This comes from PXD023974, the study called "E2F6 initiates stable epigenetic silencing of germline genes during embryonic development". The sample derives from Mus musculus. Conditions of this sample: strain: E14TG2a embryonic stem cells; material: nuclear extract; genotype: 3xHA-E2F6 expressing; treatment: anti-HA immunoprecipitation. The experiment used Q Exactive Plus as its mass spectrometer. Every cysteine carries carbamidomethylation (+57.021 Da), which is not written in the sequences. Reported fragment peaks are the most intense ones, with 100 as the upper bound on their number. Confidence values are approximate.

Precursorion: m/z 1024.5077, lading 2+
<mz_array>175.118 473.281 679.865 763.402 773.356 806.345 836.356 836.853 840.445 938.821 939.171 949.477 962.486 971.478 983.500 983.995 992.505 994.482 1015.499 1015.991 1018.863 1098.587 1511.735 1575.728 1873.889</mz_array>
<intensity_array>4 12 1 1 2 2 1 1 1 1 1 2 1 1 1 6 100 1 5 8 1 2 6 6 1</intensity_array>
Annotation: -
Putative peptide: unknown
Observed mass: 2047.001 Da